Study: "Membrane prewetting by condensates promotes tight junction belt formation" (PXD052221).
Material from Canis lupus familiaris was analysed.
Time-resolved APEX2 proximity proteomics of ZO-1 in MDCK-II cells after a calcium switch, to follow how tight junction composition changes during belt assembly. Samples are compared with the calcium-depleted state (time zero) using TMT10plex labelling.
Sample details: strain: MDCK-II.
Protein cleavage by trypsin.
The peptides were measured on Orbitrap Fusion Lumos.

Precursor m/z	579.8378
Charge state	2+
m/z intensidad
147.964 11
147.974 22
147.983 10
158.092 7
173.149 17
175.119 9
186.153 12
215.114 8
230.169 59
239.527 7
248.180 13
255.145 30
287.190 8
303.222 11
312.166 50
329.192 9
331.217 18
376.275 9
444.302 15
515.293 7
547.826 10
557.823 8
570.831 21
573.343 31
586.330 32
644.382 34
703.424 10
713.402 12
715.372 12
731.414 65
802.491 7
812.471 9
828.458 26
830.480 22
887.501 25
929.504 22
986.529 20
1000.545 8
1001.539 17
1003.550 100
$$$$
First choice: (+229.16)-TLEASVGPR
Chance of being right: 99%
Elemental formula: C47[13C]4H88N13[15N]O16
Intensity explained: 62%
Bond coverage: 8 of 8
Protein: Torsin 1A interacting protein 2 (LOC106557472, A0A8C0PQD7)
Residues: 402-410
Taxon: Canis lupus
Observed mass: 1157.661 Da
Fragment annotation: 731.414 -> b(5); 230.169 -> whole tag; 312.166 -> y(3)-NH3; 644.382 -> b(4); 586.330 -> y(6); 573.343 -> b(3); 255.145 -> y(2)-NH3; 828.458 -> y(8); 887.501 -> b(7); 830.480 -> b(6); 570.831 -> parent-H2O^2; 331.217 -> b(1); 444.302 -> b(2); 713.402 -> b(5)-H2O; 715.372 -> y(7); 303.222 -> a(1); 812.471 -> b(6)-H2O; 329.192 -> y(3); 175.119 -> y(1); 158.092 -> y(1)-NH3; 802.491 -> a(6); 515.293 -> y(5)